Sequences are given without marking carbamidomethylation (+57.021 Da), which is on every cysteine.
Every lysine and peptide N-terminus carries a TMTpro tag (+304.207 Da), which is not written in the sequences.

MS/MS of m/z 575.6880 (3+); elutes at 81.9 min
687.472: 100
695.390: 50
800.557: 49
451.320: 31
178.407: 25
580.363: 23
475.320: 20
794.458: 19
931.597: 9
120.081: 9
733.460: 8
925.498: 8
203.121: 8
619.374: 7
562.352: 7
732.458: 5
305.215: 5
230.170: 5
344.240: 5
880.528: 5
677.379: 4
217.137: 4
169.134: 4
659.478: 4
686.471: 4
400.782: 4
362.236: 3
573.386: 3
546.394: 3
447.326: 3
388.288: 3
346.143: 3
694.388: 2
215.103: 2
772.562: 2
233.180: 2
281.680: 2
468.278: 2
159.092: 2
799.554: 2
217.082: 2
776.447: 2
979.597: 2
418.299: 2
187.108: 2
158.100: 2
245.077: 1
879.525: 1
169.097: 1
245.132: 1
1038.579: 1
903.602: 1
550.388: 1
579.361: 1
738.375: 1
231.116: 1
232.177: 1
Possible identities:
  GIVILMVDEK - very strong
Molecular formula: C66[13C]14H139N13[15N]4O21S | Calculated mass: 1724.0403 Da | Bonds covered: 8 of 9 | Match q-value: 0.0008 | Protein's organism: Homo sapiens | Precursor neutral mass: 1724.042 Da
Annotation: b4 (687.472); y3 (695.390); b5 (800.557); y1 (451.320); y2 (580.363); b2 (475.320); y4 (794.458); b6 (931.597); y5 (925.498); MV-CO internal (203.121); y2-H2O (562.352); cleaved tag (305.215); y3-H2O (677.379); LM-CO internal (217.137); a4 (659.478); b1 (362.236); a3 (546.394); a2 (447.326); MVD internal (346.143); VD internal (215.103); a5 (772.562); y2-H2O^2+ (281.680); DE-CO internal (217.082); y4-H2O (776.447); VD-CO internal (187.108); DE internal (245.077); LM internal (245.132); y6 (1038.579); a6 (903.602); MV internal (231.116)

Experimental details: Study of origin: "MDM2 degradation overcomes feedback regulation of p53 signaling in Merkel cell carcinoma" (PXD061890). The sample is from Homo sapiens. The study tests whether degrading MDM2 (KTX-049, KT-253) activates p53 more potently than inhibiting it (DS-3032) in Merkel cell carcinoma. In this dataset, virus-positive MCC cell lines MKL-1 and WaGa were treated in triplicate with DMSO, KTX-049 or DS-3032 for 1 or 24 h. Their proteomes were profiled by TMT multiplexing, with each run being one fraction of a cell-line plex. Peptides were produced with trypsin as the protease. Spectra were recorded on Orbitrap Fusion Lumos using HCD fragmentation.